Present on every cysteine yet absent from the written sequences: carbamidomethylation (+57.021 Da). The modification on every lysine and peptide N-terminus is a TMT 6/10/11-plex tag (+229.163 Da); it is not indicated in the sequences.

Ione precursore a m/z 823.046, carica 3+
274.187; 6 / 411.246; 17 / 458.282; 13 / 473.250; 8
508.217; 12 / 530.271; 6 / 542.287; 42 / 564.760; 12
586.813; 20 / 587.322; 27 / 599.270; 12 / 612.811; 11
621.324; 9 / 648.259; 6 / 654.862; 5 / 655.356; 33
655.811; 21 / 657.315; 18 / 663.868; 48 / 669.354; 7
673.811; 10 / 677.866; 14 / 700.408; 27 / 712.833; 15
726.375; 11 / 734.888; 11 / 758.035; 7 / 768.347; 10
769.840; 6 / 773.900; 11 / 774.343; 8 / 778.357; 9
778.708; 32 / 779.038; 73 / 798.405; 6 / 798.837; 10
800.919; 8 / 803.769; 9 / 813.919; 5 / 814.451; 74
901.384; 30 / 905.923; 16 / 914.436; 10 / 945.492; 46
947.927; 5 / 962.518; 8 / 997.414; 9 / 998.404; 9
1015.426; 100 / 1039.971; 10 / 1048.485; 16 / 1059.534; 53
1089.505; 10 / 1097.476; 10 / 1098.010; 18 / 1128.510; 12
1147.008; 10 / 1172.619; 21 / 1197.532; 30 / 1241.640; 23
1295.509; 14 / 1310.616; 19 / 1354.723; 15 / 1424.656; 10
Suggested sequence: IDELNMNLS[Phospho]INDEDMHVR
Posterior probability: 99%
Mods: phosphorylation on S9; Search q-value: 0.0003; From protein: Uncharacterized protein (PF3D7_0714200, Q8IBV5); Location: 824-841; Species: Plasmodium falciparum
Matched peaks: 274.187 (y2), 411.246 (y3), 458.282 (b2), 508.217 (y8 2+), 542.287 (y4), 564.760 (y9 2+), 587.322 (b3), 599.270 (y10-H3PO4 2+), 648.259 (y10 2+), 655.811 (y11-H3PO4 2+), 657.315 (y5), 700.408 (b4), 712.833 (y12-H3PO4 2+), 768.347 (y6-H2O), 778.357 (y13-H3PO4 2+), 814.451 (b5), 901.384 (y7), 945.492 (b6), 997.414 (y8-H2O), 998.404 (y8-NH3), 1015.426 (y8), 1048.485 (b16-H3PO4 2+), 1059.534 (b7), 1097.476 (b16 2+), 1098.010 (b17-H3PO4 2+), 1128.510 (y9), 1147.008 (b17 2+), 1172.619 (b8), 1197.532 (y10-H3PO4), 1241.640 (b9-H3PO4), 1295.509 (y10), 1310.616 (y11-H3PO4), 1354.723 (b10-H3PO4), 1424.656 (y12-H3PO4)

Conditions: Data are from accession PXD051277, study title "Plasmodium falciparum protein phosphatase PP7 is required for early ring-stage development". Sample from Plasmodium falciparum 3D7. Experimental condition: strain: 3D7 DiCre PP7-HA:loxP; material: schizonts (saponin-lysed parasite pellet); medium: RPMI 1640 with Albumax II in human erythrocytes; extract: SMOAC phosphopeptide enrichment, basic reversed-phase fractionation; tmt channels: vehicle (DMSO) vs rapamycin-induced PP7 disruption, 5 each; fraction: fraction 4. The proteins underwent trypsin digestion. Instrument = Orbitrap Eclipse; fragmentation = CID.